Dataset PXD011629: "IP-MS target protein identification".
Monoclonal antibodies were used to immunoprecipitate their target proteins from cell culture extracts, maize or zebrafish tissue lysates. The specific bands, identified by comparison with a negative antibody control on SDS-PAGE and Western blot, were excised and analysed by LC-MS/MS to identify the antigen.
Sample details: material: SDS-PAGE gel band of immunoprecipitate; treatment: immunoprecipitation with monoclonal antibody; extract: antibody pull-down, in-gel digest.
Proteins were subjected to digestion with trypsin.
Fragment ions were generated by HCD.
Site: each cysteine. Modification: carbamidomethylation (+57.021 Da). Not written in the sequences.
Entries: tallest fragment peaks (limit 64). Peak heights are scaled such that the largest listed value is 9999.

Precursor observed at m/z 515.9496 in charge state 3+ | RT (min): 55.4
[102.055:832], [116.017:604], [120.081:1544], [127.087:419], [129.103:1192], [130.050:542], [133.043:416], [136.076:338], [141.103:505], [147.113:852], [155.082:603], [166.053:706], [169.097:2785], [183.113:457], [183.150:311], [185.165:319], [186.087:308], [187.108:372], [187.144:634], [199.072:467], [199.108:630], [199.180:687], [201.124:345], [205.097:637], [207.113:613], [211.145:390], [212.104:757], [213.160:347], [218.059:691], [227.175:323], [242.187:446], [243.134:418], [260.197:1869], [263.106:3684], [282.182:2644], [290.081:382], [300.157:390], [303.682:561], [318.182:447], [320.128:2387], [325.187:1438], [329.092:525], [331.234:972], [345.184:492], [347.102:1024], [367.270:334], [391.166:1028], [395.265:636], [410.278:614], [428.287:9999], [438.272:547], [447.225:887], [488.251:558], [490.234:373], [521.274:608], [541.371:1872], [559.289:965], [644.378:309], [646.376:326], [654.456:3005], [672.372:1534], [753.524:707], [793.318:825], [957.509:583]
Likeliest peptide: FGLEGCEVLIPALK
Certainty: 0.99
Chemical formula: C71H116N16O20S | Calculated monoisotopic mass: 1544.8273 Da | Precursor error: -0.2 ppm | Bonds covered: 10 of 13
Annotation:
immonium E	102.055
immonium F	120.081
y1-H2O	129.103
immonium C(cam)	133.043
y1	147.113
b2	205.097
y2-H2O	242.187
y2	260.197
internal IPA	282.182
internal GLE	300.157
b3	318.182
internal EGC-H2O	329.092
y3	331.234
internal EGC	347.102
internal LIPA	395.265
y4-H2O	410.278
y4	428.287
b4	447.225
y5	541.371
y6	654.456
y7	753.524
b7	793.318